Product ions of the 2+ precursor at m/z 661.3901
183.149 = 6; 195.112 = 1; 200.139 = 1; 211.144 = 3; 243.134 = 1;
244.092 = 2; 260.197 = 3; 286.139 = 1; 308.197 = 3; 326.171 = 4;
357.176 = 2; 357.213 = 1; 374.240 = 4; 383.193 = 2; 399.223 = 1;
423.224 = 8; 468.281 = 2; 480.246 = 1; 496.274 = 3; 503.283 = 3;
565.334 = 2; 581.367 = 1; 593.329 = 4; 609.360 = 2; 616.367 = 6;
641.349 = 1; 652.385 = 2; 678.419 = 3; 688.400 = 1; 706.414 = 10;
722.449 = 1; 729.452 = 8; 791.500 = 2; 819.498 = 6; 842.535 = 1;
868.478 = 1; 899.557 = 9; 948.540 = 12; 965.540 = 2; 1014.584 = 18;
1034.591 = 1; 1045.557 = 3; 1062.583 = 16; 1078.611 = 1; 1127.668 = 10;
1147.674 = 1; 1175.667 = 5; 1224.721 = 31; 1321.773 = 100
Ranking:
- PPLDGLLLENIK	very high, 99%
Modified residues: none | Molecular formula: C61H104N14O18 | Theoretical neutral mass: 1320.7653 Da | Mass error: +0.3 ppm | Matched intensity: 97% | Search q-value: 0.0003 | From protein: ATP-dependent RNA helicase DED1 (DED1, P06634) | Protein's organism: Saccharomyces cerevisiae | Specificity: one end was not made by the enzyme | Order not fixed by the main ion series: none
Annotation: int(PL-CO) 183.15, b2 195.11, int(PL) 211.14, int(LE) 243.13, int(EN) 244.09, y2 260.20, int(LDG) 286.14, b3 308.20, int(PLD) 326.17, int(LEN) 357.18, y3-NH3 357.21, y3 374.24, int(PLDG) 383.19, int(LDGL) 399.22, b4 423.22, b5 480.25, int(PLDGL) 496.27, y4 503.28, a6 565.33, b6 593.33, int(PLDGLL) 609.36, y5 616.37, prec-H2O 2+ 652.39, a7 678.42, b7-H2O 688.40, b7 706.41, y6 729.45, a8 791.50, b8 819.50, y7 842.54, y8 899.56, b9 948.54, y9 1014.58, a10 1034.59, b10-NH3 1045.56, b10 1062.58, y10 1127.67, a11 1147.67, b11 1175.67, y11 1224.72, prec 1321.77

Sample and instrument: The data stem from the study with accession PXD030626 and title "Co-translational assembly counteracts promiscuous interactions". Sample origin: Saccharomyces cerevisiae. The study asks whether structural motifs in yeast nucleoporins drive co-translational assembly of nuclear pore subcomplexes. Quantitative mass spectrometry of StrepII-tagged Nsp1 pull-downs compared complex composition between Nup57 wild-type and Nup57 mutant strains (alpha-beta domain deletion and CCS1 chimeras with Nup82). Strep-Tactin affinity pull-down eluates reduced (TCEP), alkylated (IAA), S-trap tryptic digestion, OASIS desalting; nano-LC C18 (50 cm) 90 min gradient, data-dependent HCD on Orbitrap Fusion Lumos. The sample: material: affinity pull-down eluate. The enzyme used for digestion was trypsin. Note that the instrument was Orbitrap Fusion Lumos. Fragments with a clear isotope pattern were recalculated as singly charged ions.